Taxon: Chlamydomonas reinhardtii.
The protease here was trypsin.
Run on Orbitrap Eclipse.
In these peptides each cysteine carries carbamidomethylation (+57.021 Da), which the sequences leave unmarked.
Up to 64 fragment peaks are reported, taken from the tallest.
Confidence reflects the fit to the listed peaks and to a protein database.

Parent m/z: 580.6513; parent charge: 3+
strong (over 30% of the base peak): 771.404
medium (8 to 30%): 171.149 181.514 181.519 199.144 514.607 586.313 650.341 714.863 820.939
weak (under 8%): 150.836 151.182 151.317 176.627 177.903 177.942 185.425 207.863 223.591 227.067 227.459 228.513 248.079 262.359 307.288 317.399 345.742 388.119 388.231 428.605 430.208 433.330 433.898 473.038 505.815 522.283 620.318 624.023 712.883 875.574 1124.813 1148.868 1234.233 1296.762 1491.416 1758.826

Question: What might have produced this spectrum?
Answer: VVLEQQREEQLAAAR
Certainty: 0.99

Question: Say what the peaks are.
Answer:
a2: 171.149
b2: 199.144
y4: 388.231
y13+++: 514.607
y9++: 522.283
y10++: 586.313
b10++: 620.318
y11++: 650.341
y12++: 714.863
y13++: 771.404
y14++: 820.939